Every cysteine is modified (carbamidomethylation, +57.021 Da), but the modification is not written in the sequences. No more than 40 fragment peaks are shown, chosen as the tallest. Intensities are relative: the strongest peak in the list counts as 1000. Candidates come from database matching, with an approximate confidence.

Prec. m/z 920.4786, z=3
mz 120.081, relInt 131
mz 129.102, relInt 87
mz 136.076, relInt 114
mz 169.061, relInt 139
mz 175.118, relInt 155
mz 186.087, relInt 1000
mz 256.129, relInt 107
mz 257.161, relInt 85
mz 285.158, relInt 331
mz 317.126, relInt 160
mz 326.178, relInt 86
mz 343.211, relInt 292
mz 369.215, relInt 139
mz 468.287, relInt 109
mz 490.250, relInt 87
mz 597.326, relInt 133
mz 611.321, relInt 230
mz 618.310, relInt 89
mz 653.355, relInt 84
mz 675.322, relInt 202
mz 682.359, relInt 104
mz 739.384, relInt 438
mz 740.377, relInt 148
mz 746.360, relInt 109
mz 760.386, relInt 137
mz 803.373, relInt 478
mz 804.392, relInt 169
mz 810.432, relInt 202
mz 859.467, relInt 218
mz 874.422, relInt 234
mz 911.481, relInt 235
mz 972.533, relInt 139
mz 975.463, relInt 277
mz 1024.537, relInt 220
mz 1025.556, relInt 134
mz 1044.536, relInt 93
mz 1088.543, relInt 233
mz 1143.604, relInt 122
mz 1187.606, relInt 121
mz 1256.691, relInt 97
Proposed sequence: ANVPASLVEYVIMGQVLTAGAGQM[Oxidation]PAR
ID confidence: 99%
Modifications: oxidation on M24 | Elemental formula: C120H199N33O37S2 | Theoretical neutral mass: 2758.4146 Da | Intensity explained: 72% | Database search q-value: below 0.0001 | Protein: Probable acetyl-CoA acetyltransferase (fadA4, P9WG69) | Location: 41-67 | Taxon: Mycobacterium tuberculosis | Precursor neutral mass: 2758.414 Da
Fragment matches: 186.087 (b2), 803.373 (y8), 739.384 (y8-CH4SO), 285.158 (b3), 343.211 (y3), 975.463 (y10), 874.422 (y9), 1088.543 (y11), 675.322 (y6), 317.126 (int(MGQ)), 175.118 (y1), 169.061 (b2-NH3), 369.215 (int(PASL)), 597.326 (int(PASLVE)), 1143.604 (b11), 1187.606 (y12), 136.076 (Imm-Y), 746.360 (y7), 256.129 (int(PAS)), 682.359 (y7-CH4SO), 1256.691 (b12), 1044.536 (b10), 618.310 (y5), 490.250 (y4), 326.178 (y3-NH3), 257.161 (a3), 653.355 (b7)

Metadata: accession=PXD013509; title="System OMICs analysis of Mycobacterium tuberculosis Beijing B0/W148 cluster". Species sampled: Mycobacterium tuberculosis. Recorded for this sample: material: cells; medium: Middlebrook 7H9 with OADC; extract: whole-cell lysate, in-gel trypsin digest. The digest was prepared with trypsin. Measurements were performed with Q Exactive as the instrument.